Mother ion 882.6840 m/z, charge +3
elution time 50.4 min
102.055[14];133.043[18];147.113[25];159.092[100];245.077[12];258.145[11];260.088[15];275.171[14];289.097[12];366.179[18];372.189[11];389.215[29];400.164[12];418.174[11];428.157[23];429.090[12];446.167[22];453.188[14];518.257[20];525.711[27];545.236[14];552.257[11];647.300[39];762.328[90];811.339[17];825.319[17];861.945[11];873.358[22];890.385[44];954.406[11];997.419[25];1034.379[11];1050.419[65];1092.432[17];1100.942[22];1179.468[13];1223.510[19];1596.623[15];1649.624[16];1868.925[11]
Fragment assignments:
y1 +K	147.113
y2 +Q	275.171
y3 +N	389.215
y4 +E	518.257
y5 +E	647.300
y6 +D	762.328
y7 +Q	890.385
y8 +C[Carbamidomethyl]	1050.419
y8^2+	525.711
y9 +E	1179.468
y13	1649.624
y13^2+	825.319
y17^2+	1100.942
b2 +[Carbamyl]-DT	260.088
b3 +W	446.167
b4 +V	545.236
b6 +EH	811.339
b7 +W	997.419
b9 +PE	1223.510
b12 +EDE	1596.623
y2-NH3	258.145
y3-NH3	372.189
y7-NH3	873.358
y17-NH3^2+	1092.432
b3-H2O	428.157
a3	418.174
int ED	245.077
int C[Carbamidomethyl]Q	289.097
int VEH	366.179
int EHW	453.188
int WVEH	552.257
immonium E	102.055
immonium C(cam)	133.043
immonium W	159.092
Best hit: [Carbamyl]-DTWVEHWPEEDEC[Carbamidomethyl]QDEENQK, 99%
Elemental formula: C110H152N30O45S
Precursor error: +2.0 ppm
Measured neutral mass: 2645.030 Da
Residues the ladder does not order: D1-T2, E5-H6, P8-E9, E10-D11

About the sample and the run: Source organism: Homo sapiens. The proteins were cleaved with trypsin. Fragmentation was carried out by HCD.